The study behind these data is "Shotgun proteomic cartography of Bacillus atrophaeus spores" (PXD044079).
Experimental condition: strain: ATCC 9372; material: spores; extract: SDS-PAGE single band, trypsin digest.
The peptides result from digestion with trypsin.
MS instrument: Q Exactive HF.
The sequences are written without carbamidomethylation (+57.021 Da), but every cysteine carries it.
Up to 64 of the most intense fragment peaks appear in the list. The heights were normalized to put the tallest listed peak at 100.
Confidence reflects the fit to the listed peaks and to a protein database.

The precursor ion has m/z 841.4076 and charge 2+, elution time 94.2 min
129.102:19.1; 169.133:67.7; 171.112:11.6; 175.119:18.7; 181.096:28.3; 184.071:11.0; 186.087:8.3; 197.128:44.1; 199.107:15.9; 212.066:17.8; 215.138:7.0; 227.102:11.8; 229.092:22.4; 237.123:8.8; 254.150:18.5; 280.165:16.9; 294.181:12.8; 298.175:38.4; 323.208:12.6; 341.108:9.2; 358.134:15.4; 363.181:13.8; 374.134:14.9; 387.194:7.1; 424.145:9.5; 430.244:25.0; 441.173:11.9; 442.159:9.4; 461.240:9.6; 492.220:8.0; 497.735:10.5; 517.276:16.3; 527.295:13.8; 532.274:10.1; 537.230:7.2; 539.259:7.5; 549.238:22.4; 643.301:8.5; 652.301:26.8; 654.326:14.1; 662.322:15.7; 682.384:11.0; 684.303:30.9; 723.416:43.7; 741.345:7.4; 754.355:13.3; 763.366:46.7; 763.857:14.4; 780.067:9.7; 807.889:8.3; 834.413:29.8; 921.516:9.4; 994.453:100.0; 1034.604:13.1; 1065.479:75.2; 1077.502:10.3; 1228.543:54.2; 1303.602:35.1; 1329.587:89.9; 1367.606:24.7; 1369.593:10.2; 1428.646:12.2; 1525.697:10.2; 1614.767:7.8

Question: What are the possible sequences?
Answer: GVPVTYACATLGEMGR 0.99

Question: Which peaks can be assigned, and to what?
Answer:
| m/z | ion |
|---|---|
| 129.102 | a2 |
| 169.133 | int. VP-CO |
| 171.112 | int. LG |
| 175.119 | y1 |
| 197.128 | int. VP |
| 215.138 | int. TL |
| 254.150 | b3 |
| 280.165 | int. PVT-H2O |
| 298.175 | int. PVT |
| 363.181 | y3 |
| 461.240 | int. PVTY |
| 492.220 | y4 |
| 497.735 | y9++ |
| 532.274 | int. PVTYA |
| 549.238 | y5 |
| 662.322 | y6 |
| 754.355 | y14-H2O++ |
| 763.366 | y7 |
| 834.413 | y8 |
| 994.453 | y9 |
| 1065.479 | y10 |
| 1228.543 | y11 |
| 1329.587 | y12 |
| 1428.646 | y13 |
| 1525.697 | y14 |

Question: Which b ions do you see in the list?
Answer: b3.